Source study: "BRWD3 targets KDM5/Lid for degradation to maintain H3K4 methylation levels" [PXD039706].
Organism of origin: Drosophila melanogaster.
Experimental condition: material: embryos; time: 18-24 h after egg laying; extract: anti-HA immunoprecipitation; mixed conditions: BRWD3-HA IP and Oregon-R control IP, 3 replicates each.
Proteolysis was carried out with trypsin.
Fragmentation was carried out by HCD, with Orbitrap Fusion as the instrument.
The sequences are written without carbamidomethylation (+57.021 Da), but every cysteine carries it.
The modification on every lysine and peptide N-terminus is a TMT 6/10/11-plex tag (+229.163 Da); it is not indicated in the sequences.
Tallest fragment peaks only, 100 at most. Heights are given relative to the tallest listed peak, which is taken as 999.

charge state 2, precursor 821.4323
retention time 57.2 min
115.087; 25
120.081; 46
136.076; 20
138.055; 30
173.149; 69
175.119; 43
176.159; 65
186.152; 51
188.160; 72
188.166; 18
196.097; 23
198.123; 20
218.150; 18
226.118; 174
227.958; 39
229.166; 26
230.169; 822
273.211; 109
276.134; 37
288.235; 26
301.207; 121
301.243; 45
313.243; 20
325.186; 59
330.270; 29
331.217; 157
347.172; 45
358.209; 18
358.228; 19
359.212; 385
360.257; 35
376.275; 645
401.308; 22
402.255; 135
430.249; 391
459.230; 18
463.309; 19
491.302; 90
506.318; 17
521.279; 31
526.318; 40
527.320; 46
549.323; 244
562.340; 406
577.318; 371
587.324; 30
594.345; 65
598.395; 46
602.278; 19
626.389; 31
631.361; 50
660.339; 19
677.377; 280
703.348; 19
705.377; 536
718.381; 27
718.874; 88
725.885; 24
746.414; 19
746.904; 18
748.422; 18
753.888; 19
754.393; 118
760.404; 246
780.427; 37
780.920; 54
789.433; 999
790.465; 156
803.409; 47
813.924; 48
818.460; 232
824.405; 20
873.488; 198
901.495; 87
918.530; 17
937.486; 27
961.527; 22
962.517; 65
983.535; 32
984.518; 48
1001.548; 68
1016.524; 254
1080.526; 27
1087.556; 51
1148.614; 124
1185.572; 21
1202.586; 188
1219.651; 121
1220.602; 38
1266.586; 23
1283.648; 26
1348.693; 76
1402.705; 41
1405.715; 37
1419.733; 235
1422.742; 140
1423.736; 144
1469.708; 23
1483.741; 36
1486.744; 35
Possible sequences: {"EAFQLM[Oxidation]DADK": "99%"}
Modified residues: oxidation on M6
Elemental formula: C66[13C]8H118N14[15N]2O23S
Precursor error: +0.9 ppm
Bonds covered: 8 of 9
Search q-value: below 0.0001
Residues the ladder does not order: M6-D7
Identified fragments: [(789.433, "precursor-CH4SO^2+"), (230.169, "whole tag"), (376.275, "y1"), (705.377, "b4"), (562.340, "y3"), (430.249, "b2"), (359.212, "b1"), (577.318, "b3"), (677.377, "a4"), (1016.524, "b7-CH4SO"), (760.404, "y5-CH4SO"), (549.323, "a3"), (818.460, "b5"), (873.488, "y6-CH4SO"), (1202.586, "b9-CH4SO"), (331.217, "a1"), (790.465, "a5"), (402.255, "a2"), (1148.614, "y8-CH4SO"), (1219.651, "y9-CH4SO"), (491.302, "y2"), (901.495, "b6-CH4SO"), (1001.548, "y7-CH4SO"), (1087.556, "b8-CH4SO"), (120.081, "F immonium"), (347.172, "int. AFQ"), (1080.526, "b7"), (937.486, "y6"), (1283.648, "y9"), (1266.586, "b9"), (824.405, "y5"), (660.339, "y4-NH3")]